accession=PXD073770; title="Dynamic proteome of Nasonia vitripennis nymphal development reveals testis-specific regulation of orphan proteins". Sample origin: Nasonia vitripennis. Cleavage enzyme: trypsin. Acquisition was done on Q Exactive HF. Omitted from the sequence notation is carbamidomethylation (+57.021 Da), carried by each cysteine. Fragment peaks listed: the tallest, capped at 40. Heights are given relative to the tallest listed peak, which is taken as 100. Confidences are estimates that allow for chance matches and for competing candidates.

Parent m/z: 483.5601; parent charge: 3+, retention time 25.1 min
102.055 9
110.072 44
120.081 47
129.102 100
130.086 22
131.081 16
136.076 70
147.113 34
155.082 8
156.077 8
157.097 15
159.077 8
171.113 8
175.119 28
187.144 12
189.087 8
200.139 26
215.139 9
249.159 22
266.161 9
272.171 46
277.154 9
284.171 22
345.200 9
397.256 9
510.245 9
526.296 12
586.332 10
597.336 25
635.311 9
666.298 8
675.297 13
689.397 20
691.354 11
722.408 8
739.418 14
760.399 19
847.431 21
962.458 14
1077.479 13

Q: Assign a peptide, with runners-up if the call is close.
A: VGGGTDDSYAELHK
Estimated confidence: 0.99

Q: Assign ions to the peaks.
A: 129.102 a2 | 136.076 imm. Y | 110.072 imm. H | 147.113 y1 | 597.336 y5 | 130.086 y1-17 | 284.171 y2 | 847.431 y7 | 760.399 y6 | 131.081 int. GT-28 | 157.097 b2 | 962.458 y8 | 675.297 y13(2+) | 1077.479 y9 | 526.296 y4 | 266.161 y2-18 | 397.256 y3 | 102.055 imm. E | 666.298 y13-18(2+) | 159.077 int. GT

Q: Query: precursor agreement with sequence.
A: Expected m/z 483.5599; deviation +0.4 ppm.

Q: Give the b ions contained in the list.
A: b2.